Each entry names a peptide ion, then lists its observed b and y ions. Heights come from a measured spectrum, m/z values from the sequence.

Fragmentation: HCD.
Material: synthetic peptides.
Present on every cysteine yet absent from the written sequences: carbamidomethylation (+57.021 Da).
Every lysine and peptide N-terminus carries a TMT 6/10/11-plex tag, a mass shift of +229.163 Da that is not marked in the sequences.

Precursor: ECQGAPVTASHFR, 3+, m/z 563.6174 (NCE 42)
175.119 21.0 [y1]
230.127 3.0 [y3²⁺]
273.643 3.0 [y4²⁺]
309.161 2.0 [y5²⁺]
322.187 11.0 [y2]
359.213 24.0 [b1]
359.685 3.0 [y6²⁺]
409.219 1.0 [y7²⁺]
457.746 1.0 [y8²⁺]
459.246 8.0 [y3]
519.243 31.0 [b2]
546.278 19.0 [y4]
617.315 22.0 [y5]
647.302 28.0 [b3]
704.323 100.0 [b4]
718.363 69.0 [y6]
775.361 47.0 [b5]
817.432 23.0 [y7]
872.413 1.0 [b6]
914.484 50.0 [y8]
971.482 1.0 [b7]
985.521 1.0 [y9]
1042.543 1.0 [y10]

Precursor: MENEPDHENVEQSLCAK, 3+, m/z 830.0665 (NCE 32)
376.276 63.0 [y1]
447.313 31.0 [y2]
490.253 9.0 [b2]
541.742 49.0 [b7²⁺]
604.296 8.0 [b3]
606.264 64.0 [b8²⁺]
607.344 59.0 [y3]
663.285 100.0 [b9²⁺]
712.819 47.0 [b10²⁺]
720.428 24.0 [y4]
733.339 43.0 [b4]
772.390 5.0 [y11²⁺]
777.341 44.0 [b11²⁺]
807.460 56.0 [y5]
841.370 19.0 [b12²⁺]
878.430 7.0 [y13²⁺]
884.886 8.0 [b13²⁺]
935.518 28.0 [y6]
945.419 47.0 [b6]
1064.561 42.0 [y7]
1082.477 9.0 [b7]
1163.629 9.0 [y8]
1211.520 6.0 [b8]
1277.672 17.0 [y9]

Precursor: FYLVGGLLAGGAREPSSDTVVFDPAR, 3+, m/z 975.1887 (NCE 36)
175.119 17.3 [y1]
343.209 100.0 [y3]
377.239 12.0 [b1]
540.302 13.3 [b2]
653.386 14.7 [b3]
704.373 1.3 [y6]
752.454 12.0 [b4]
752.945 4.0 [b13²⁺]
809.476 2.7 [b5]
817.467 5.3 [b14²⁺]
866.497 6.7 [b6]
904.489 10.7 [y8]
916.450 1.3 [y18²⁺]
979.581 9.3 [b7]
1010.539 17.3 [b18²⁺]
1019.516 1.3 [y9]
1058.045 1.3 [y21²⁺]
1061.062 6.7 [b19²⁺]
1086.556 8.0 [y22²⁺]
1092.666 4.0 [b8]
1110.597 8.0 [b20²⁺]
1136.090 6.7 [y23²⁺]
1160.131 5.3 [b21²⁺]
1163.703 4.0 [b9]
1192.632 5.3 [y24²⁺]
1233.665 2.7 [b22²⁺]
1274.164 8.0 [y25²⁺]
1291.179 45.3 [b23²⁺]
1375.224 1.3 [b25²⁺]
1419.675 2.7 [y13]

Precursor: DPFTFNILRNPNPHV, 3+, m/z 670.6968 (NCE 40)
255.145 43.0 [y2]
345.197 100.0 [b1]
352.198 33.0 [y3]
442.250 21.0 [b2]
563.294 4.0 [y5]
589.318 36.0 [b3]
667.377 29.0 [b9²⁺]
677.337 1.0 [y6]
690.366 40.0 [b4]
711.386 3.0 [y12²⁺]
724.398 74.0 [b10²⁺]
772.925 11.0 [b11²⁺]
829.946 89.0 [b12²⁺]
833.438 5.0 [y7]
837.434 12.0 [b5]
946.522 5.0 [y8]
951.477 25.0 [b6]
1059.606 2.0 [y9]
1064.561 6.0 [b7]
1173.649 3.0 [y10]
1177.646 2.0 [b8]
1320.717 1.0 [y11]

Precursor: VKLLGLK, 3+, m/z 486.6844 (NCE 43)
329.239 59.0 [b1]
343.752 92.0 [b2²⁺]
376.276 79.0 [y1]
400.294 78.0 [b3²⁺]
456.836 44.0 [b4²⁺]
485.347 48.0 [b5²⁺]
489.360 24.0 [y2]
541.889 10.0 [b6²⁺]
546.381 100.0 [y3]
565.407 44.0 [y6²⁺]
659.465 54.0 [y4]
686.497 14.0 [b2]
772.549 27.0 [y5]
799.581 7.0 [b3]
912.665 6.0 [b4]
969.686 6.0 [b5]
1082.770 2.0 [b6]
1129.807 3.0 [y6]

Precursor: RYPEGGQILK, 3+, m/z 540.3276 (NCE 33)
193.639 6.0 [b1²⁺]
245.184 4.0 [y2²⁺]
275.171 6.0 [b2²⁺]
301.726 2.0 [y3²⁺]
376.276 60.0 [y1]
386.271 6.0 [b1]
388.219 33.0 [b4²⁺]
416.729 6.0 [b5²⁺]
445.240 12.0 [b6²⁺]
489.360 100.0 [y2]
509.269 73.0 [b7²⁺]
535.824 6.0 [y8²⁺]
549.335 3.0 [b2]
565.811 48.0 [b8²⁺]
602.444 35.0 [y3]
617.356 4.0 [y9²⁺]
622.353 24.0 [b9²⁺]
730.502 2.0 [y4]
775.430 3.0 [b4]
787.524 2.0 [y5]
832.451 2.0 [b5]
844.545 11.0 [y6]
889.473 2.0 [b6]
1017.531 7.0 [b7]
1070.641 3.0 [y8]
1130.616 2.0 [b8]
1243.700 2.0 [b9]

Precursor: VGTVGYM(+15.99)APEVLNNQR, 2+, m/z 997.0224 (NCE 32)
175.119 38.0 [y1]
303.178 21.0 [y2]
329.239 100.0 [b1]
386.260 35.0 [b2]
417.220 12.0 [y3]
485.259 1.0 [y8²⁺]
487.308 90.0 [b3]
531.263 19.0 [y4]
586.376 83.0 [b4]
643.398 49.0 [b5]
644.347 20.0 [y5]
743.416 38.0 [y6]
806.461 56.0 [b6]
872.458 4.0 [y7]
953.496 27.0 [b7]
969.511 75.0 [y8]
1024.533 39.0 [b8]
1040.548 44.0 [y9]
1250.629 10.0 [b10]
1349.697 7.0 [b11]
1350.647 9.0 [y11]
1407.669 18.0 [y12]
1462.781 4.0 [b12]
1506.737 5.0 [y13]
1576.824 2.0 [b13]
1607.785 2.0 [y14]
1664.806 10.0 [y15]
1818.926 2.0 [b15]

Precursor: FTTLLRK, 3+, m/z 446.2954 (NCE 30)
266.692 6.0 [y2²⁺]
323.234 8.0 [y3²⁺]
376.276 100.0 [y1]
379.776 6.0 [y4²⁺]
430.300 10.0 [y5²⁺]
478.286 20.0 [b2]
480.824 27.0 [y6²⁺]
481.305 38.0 [b6²⁺]
579.334 96.0 [b3]
692.418 92.0 [b4]
805.502 18.0 [b5]
960.640 3.0 [y6]

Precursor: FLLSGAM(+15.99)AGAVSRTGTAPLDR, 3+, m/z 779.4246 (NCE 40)
175.119 100.0 [y1]
202.119 2.0 [y3²⁺]
290.146 4.0 [y2]
377.239 43.0 [b1]
403.230 1.0 [y3]
490.323 40.0 [b2]
493.773 7.0 [y9²⁺]
500.283 15.0 [y4]
537.289 3.0 [y10²⁺]
571.320 11.0 [y5]
586.823 2.0 [y11²⁺]
603.407 25.0 [b3]
622.341 3.0 [y12²⁺]
650.852 6.0 [y13²⁺]
686.371 16.0 [y14²⁺]
690.439 12.0 [b4]
729.389 17.0 [y7]
747.460 26.0 [b5]
795.407 2.0 [y16²⁺]
818.497 28.0 [b6]
830.437 20.0 [y8]
867.434 2.0 [y18²⁺]
883.477 4.0 [b16²⁺]
918.996 2.0 [b17²⁺]
965.533 2.0 [b7]
980.518 2.0 [y20²⁺]
1036.570 5.0 [b8]
1081.578 2.0 [b20²⁺]
1093.591 2.0 [b9]
1164.628 2.0 [b10]

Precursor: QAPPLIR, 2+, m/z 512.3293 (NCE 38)
175.119 100.0 [y1]
288.203 4.0 [y2]
298.200 2.0 [y5²⁺]
358.229 48.0 [b1]
429.266 89.0 [b2]
526.319 13.0 [b3]
595.393 40.0 [y5]
666.430 31.0 [y6]
736.456 55.0 [b5]
849.540 12.0 [b6]

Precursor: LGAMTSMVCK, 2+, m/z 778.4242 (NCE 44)
343.254 61.0 [b1]
376.276 66.0 [y1]
400.276 78.0 [b2]
471.313 100.0 [b3]
536.306 70.0 [y2]
602.353 47.0 [b4]
635.375 32.0 [y3]
703.401 41.0 [b5]
766.415 15.0 [y4]
790.433 56.0 [b6]
853.447 22.0 [y5]
921.474 35.0 [b7]
954.495 13.0 [y6]
1020.542 8.0 [b8]
1085.536 9.0 [y7]
1213.594 10.0 [y9]

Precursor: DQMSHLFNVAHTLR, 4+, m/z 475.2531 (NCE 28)
175.119 8.0 [y1]
263.658 33.0 [y4²⁺]
288.203 7.0 [y2]
299.177 10.0 [y5²⁺]
345.197 11.0 [b1]
348.711 3.0 [y6²⁺]
389.251 46.0 [y3]
403.228 17.0 [y10³⁺]
405.733 4.0 [y7²⁺]
414.697 39.0 [b5²⁺]
432.239 6.0 [y11³⁺]
473.256 29.0 [b2]
479.267 26.0 [y8²⁺]
503.921 7.0 [b11³⁺]
518.605 3.0 [y13³⁺]
526.310 76.0 [y4]
535.809 25.0 [y9²⁺]
537.603 3.0 [b12³⁺]
544.773 22.0 [b7²⁺]
575.298 1.0 [b13³⁺]
597.347 25.0 [y5]
601.795 100.0 [b8²⁺]
647.854 5.0 [y11²⁺]
651.329 43.0 [b9²⁺]
686.848 17.0 [b10²⁺]
691.328 21.0 [b4]
696.415 4.0 [y6]
810.458 5.0 [y7]
828.387 4.0 [b5]
941.471 1.0 [b6]
957.526 5.0 [y8]
1070.611 1.0 [y9]

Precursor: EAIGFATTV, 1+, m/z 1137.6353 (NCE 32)
219.134 2.0 [y2]
320.182 1.0 [y3]
359.213 47.0 [b1]
430.250 100.0 [b2]
543.334 88.0 [b3]
600.355 74.0 [b4]
708.393 1.0 [y7]
747.424 80.0 [b5]
779.430 1.0 [y8]
818.461 64.0 [b6]
919.509 31.0 [b7]
1020.556 13.0 [b8]